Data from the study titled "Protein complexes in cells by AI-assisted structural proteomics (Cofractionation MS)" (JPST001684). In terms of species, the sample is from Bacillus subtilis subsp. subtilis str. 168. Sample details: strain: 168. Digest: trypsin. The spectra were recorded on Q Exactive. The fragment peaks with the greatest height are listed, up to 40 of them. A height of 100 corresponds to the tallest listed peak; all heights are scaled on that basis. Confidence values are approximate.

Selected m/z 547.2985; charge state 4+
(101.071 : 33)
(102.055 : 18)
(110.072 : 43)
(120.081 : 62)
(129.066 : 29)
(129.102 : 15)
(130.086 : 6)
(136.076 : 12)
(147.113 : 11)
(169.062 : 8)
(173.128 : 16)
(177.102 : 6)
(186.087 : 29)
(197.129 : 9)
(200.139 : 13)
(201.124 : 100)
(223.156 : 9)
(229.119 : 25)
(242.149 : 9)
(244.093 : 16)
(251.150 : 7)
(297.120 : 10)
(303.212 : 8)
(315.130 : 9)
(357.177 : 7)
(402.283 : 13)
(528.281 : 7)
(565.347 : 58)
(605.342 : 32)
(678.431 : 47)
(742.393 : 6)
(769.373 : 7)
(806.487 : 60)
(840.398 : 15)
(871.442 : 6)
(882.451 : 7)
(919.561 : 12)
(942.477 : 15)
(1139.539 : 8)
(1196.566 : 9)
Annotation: 147.113 -> y1 +K, 303.212 -> y2 +R, 402.283 -> y3 +V, 565.347 -> y4 +Y, 678.431 -> y5 +I, 806.487 -> y6 +Q, 919.561 -> y7 +I, 129.066 -> b2 +AG, 840.398 -> b8, 1139.539 -> b11 +LEG, 942.477 -> b17(2+), 129.102 -> y1-H2O, 130.086 -> y1-NH3, 101.071 -> a2, 186.087 -> int GQ, 201.124 -> int DL-CO, 223.156 -> int HL-CO, 229.119 -> int DL, 242.149 -> int LQ, 244.093 -> int QD, 251.150 -> int HL, 297.120 -> int EGQ-H2O, 315.130 -> int EGQ, 357.177 -> int LQD, 102.055 -> imm(E), 110.072 -> imm(H), 120.081 -> imm(F), 136.076 -> imm(Y)
Sequence: AGFAHLQDLEGQIQIYVRK - confident, 99%
Modifications: none; Explained intensity: 84%; Backbone bonds with an ion: 10 of 18; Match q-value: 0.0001; Protein match: Lysine--tRNA ligase (lysS, P37477); Precursor neutral mass: 2185.165 Da